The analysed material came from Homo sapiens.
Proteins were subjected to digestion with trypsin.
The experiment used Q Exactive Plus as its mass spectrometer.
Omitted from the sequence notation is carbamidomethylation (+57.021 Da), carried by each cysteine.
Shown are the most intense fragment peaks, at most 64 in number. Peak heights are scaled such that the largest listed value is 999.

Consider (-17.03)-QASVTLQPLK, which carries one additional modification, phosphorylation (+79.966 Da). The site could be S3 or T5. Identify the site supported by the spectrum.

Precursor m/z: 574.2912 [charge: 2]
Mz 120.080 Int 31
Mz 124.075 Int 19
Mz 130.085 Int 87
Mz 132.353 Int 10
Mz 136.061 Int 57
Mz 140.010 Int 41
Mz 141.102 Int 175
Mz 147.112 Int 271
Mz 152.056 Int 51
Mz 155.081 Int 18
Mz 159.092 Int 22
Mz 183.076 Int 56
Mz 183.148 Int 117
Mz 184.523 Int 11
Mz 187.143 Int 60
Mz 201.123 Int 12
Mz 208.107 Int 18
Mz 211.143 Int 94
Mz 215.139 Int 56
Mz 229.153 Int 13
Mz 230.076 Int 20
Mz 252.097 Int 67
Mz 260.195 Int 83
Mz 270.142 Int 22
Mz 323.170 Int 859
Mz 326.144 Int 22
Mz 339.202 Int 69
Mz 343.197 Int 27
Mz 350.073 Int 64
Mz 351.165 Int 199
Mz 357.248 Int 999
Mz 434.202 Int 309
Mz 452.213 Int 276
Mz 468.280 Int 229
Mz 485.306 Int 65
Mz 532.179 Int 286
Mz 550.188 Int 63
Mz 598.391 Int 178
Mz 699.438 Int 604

It is on S3, making the peptide (-17.03)-QAS(+79.97)VTLQPLK. The ion evidence from b3 at 350.073 and y6 at 699.438 matches a modified S3 and not a modification on T5.

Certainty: very strong
Peak labels: y1-17 (130.09) | y1 (147.11) | a2 (155.08) | b2 (183.08) | int(PL-28) (183.15) | int(TL-28) (187.14) | int(VT) (201.12) | int(PL) (211.14) | int(TL) (215.14) | b3-98 (252.10) | y2 (260.20) | int(LQP) (339.20) | int(TLQ) (343.20) | b3 (350.07) | b4-98 (351.17) | y3 (357.25) | b5-98 (452.21) | y4-17 (468.28) | y4 (485.31) | b5-18 (532.18) | b5 (550.19) | y5 (598.39) | y6 (699.44)